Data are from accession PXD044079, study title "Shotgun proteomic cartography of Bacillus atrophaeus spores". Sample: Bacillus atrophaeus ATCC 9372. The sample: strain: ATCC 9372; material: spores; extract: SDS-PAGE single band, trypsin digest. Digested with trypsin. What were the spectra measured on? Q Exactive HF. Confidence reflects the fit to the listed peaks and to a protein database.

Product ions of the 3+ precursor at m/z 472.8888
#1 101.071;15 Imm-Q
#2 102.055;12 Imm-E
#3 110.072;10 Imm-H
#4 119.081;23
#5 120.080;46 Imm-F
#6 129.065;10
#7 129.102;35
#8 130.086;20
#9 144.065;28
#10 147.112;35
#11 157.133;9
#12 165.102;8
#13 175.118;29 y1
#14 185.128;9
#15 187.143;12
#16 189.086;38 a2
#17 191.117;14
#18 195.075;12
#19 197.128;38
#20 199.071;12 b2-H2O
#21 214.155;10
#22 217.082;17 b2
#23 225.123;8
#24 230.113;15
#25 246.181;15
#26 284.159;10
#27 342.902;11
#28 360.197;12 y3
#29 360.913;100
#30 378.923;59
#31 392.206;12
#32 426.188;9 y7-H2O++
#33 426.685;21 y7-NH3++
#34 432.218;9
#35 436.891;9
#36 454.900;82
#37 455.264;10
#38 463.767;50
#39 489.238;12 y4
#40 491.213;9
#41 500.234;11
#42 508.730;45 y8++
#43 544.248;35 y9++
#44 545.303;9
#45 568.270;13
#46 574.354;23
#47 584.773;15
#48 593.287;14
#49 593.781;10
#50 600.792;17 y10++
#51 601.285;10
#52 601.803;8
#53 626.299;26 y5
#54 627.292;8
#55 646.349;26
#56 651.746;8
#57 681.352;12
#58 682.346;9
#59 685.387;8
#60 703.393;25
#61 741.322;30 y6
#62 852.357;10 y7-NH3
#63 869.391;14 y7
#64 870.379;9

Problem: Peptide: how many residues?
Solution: Length: 12 residues.

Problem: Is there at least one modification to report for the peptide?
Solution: No, there is none to report.

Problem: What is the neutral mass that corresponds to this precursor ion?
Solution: That works out to 1415.645 Da: (m/z − 1.00728) × 3.

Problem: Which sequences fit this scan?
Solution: DTLAFQDHEGQR, probability 99%

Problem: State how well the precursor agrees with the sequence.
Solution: We calculate m/z 472.8883, so the error is +1.1 ppm.

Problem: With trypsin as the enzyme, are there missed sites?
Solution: None present.

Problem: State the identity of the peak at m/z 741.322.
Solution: That peak, m/z 741.322, is y6: the last 6 residues (DHEGQR), charge 1+.

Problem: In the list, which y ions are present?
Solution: y1, y3, y4, y5, y6, y7, y8, y9 and y10.